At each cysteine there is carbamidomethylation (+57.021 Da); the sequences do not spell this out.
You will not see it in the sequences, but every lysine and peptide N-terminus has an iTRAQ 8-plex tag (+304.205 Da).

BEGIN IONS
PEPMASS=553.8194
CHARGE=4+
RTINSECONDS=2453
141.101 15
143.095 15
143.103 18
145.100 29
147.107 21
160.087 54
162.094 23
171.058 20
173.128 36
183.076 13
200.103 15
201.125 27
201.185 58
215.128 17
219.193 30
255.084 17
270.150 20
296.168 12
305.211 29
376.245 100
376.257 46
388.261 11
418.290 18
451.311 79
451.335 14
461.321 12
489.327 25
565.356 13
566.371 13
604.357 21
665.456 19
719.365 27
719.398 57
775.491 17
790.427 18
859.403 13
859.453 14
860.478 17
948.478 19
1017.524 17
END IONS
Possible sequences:
1. AIDDASASISLAQLTK	confident, 99%
Mods: only the fixed ones; Formula: C82[13C]14H166N24[15N]2O32; Theoretical neutral mass: 2211.2572 Da; Error: -3.9 ppm; Explained intensity: 40%; Observed mass: 2211.248 Da
Fragment assignments:
- y1, 451.311
- y3, 665.456
- b1, 376.245
- b2, 489.327
- b3, 604.357
- b4, 719.398
- b5, 790.427
- b7, 948.478
- y4-H2O, 775.491
- b6-H2O, 859.453
- b8-H2O, 1017.524
- whole tag, 305.211

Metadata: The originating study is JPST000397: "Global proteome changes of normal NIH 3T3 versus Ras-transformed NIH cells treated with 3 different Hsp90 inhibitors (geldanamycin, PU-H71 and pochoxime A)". Origin (species): Mus musculus. Conditions of this sample: material: cultured fibroblast cells; time: 24 h treatment; medium: DMEM with 10% fetal bovine serum; mixed in run: normal NIH-3T3 and Ras-transformed NIH-3T3 cells treated with vehicle (DMSO), geldanamycin, PU-H71 or pochoxime A. Digestion enzyme: trypsin. The instrument used was TripleTOF 5600.